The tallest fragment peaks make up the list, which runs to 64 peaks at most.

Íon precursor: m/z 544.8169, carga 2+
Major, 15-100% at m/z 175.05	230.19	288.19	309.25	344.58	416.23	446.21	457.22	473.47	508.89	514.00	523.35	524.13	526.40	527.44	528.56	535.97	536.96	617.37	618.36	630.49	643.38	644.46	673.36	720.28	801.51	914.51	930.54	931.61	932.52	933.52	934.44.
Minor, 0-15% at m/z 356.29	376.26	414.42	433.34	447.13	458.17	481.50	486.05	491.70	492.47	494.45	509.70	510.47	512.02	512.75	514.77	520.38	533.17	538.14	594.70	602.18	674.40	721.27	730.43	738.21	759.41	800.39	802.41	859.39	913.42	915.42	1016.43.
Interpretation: (+229.16)-TDVGAGALR
Assignment confidence: near certain
Mods: a TMT 6/10/11-plex tag on the N-terminus
Formula: C43[13C]4H82N13[15N]O15
Calculated monoisotopic mass: 1087.6189 Da
Error: +0.4 ppm
Matched intensity: 35%
Bonds covered: 6 of 8
Measured neutral mass: 1087.619 Da
Order not fixed by the main ion series: T1-D2, V3-G4
Ions assigned: {"y(1)": 175.05, "y(2)": 288.19, "y(4)": 416.23, "b(2)": 446.21, "b(2) iso1": 447.13, "prec-H2O^2+": 535.97, "b(4)": 602.18, "y(7)": 643.38, "y(7) iso1": 644.46, "b(5)": 673.36, "b(6)": 730.43, "b(7)": 801.51, "b(7) iso1": 802.41, "b(8)": 914.51, "b(8) iso1": 915.42}

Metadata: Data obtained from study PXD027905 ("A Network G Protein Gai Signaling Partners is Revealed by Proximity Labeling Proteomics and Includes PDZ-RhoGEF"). Organism: Homo sapiens. The digest was prepared with trypsin. Mass spectrometer Orbitrap Fusion, fragmentation CID. Fragment masses are of low resolution, good to about 0.5 m/z.